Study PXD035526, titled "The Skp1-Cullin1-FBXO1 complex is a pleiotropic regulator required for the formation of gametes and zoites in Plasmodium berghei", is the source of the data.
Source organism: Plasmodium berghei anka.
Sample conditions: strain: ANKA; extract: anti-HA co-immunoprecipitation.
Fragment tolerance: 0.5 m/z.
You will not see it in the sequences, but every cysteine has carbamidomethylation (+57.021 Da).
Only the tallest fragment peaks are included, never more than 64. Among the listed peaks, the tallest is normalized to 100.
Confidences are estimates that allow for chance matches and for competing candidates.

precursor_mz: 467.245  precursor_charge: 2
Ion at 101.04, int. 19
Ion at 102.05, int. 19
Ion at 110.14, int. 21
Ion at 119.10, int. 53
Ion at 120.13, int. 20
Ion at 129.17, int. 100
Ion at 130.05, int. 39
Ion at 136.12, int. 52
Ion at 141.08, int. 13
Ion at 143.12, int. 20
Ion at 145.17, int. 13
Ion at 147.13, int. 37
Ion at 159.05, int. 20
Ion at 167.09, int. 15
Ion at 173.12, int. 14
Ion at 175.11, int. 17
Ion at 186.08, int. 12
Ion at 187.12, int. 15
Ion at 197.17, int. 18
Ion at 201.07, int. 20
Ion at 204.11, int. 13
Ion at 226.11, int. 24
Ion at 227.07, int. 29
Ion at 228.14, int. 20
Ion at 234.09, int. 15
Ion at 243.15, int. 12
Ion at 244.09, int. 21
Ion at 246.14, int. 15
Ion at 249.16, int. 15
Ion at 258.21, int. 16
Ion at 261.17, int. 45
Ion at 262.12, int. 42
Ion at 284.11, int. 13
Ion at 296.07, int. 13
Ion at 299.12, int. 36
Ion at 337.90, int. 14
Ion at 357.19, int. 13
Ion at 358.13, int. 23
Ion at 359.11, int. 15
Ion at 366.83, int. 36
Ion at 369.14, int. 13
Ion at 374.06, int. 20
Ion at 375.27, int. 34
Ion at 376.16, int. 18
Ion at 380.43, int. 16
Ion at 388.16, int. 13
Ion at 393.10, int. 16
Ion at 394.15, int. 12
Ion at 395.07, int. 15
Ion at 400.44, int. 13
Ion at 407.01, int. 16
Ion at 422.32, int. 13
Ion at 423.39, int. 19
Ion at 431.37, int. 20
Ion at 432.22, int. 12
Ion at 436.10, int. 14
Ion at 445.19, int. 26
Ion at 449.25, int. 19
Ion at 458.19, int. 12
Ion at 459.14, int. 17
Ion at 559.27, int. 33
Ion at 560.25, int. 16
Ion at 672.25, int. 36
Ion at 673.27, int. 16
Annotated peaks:
ion	m/z
y1-H2O	129.17
y1	147.13
a2	234.09
y2-H2O	243.15
b2-H2O or y2-NH3	244.09
y2	261.17
b3-H2O or y3-NH3	357.19
y3	374.06
b3	375.27
y4	445.19
precursor-H2O²⁺	458.19
y5	559.27
y6	672.25
First choice: TCINAINK
Estimated confidence: 0.99
Theoretical neutral mass: 932.4750 Da
Bonds covered: 6 of 7
Order taken from the database: T1-C2